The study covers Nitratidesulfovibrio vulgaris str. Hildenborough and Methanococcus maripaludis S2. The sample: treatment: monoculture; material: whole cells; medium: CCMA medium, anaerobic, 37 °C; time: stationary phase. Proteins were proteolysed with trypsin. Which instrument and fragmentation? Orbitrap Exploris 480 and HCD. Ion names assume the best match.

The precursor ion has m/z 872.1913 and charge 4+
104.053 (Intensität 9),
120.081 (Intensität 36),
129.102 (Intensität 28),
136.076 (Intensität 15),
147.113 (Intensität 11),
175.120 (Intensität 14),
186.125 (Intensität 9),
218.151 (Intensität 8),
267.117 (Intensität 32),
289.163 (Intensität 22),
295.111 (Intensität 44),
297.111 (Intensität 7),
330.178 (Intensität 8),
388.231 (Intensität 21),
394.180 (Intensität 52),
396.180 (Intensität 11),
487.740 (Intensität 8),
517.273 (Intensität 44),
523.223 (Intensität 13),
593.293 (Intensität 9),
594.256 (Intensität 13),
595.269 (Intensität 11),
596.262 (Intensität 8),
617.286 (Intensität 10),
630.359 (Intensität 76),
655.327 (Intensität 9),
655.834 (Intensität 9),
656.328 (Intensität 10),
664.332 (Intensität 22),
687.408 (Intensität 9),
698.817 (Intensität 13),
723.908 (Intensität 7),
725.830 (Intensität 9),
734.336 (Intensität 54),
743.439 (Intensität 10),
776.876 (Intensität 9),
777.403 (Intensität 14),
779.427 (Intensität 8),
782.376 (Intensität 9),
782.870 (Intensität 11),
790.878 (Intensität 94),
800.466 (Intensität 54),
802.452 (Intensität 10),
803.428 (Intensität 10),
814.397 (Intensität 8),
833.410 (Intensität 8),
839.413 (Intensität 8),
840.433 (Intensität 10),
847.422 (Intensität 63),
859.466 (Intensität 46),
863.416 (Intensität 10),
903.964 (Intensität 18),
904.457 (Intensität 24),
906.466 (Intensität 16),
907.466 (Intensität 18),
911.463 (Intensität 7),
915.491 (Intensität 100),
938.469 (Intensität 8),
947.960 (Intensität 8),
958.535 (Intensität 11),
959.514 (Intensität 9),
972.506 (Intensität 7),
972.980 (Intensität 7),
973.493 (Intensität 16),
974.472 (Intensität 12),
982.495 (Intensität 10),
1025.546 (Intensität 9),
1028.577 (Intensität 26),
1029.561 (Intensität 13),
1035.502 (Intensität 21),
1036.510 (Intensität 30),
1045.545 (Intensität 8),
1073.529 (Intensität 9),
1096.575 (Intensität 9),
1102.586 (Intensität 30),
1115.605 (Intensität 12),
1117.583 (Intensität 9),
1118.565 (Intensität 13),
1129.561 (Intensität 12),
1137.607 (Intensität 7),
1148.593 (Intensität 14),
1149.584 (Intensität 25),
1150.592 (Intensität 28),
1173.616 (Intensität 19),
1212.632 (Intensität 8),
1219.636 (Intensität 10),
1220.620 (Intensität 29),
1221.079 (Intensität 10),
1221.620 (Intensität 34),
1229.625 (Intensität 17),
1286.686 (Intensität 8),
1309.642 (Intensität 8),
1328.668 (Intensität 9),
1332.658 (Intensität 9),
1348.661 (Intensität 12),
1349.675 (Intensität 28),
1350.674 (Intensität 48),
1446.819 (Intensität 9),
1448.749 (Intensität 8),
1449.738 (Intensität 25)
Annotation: 120.081 = immonium F, 136.076 = immonium Y, 175.120 = y1+, 186.125 = a2+, 289.163 = y2+, 388.231 = y3+, 517.273 = y4+, 617.286 = b11++, 630.359 = y5+, 698.817 = b12++, 725.830 = b13-NH3++, 734.336 = b13++, 743.439 = y6+, 790.878 = b14++, 800.466 = y7+, 847.422 = b15++, 903.964 = b16++, 915.491 = y8+, 938.469 = b17-H2O++, 1028.577 = y9+, 1115.605 = y10+, 1212.632 = y11-NH3+, 1221.079 = b22-NH3++, 1332.658 = y24-H2O++
Peptide call: NVKHPNNNAEDYALIISSFENSIDGIIEVNR
P(correct): 0.99
Modified residues: none | Chemical formula: C151H237N43O52 | Precursor mass error: +4.0 ppm | Bond coverage: 16 of 30 | Taxon: Methanococcus maripaludis | Order not shown by the fragments: N1-D11, S17-N21
Further peaks fit a co-eluting peptide: M[+15.9949]FVEALEEIAM[+15.9949]DIAK [z=2] - 147.113 = y1+, 218.151 = y2+, 295.111 = b2+, 394.180 = b3+, 523.223 = b4+, 593.293 = y5+, 594.256 = b5+, 664.332 = y6+, 906.466 = y8+, 1035.502 = y9+, 1148.593 = y10+, 1348.661 = y12+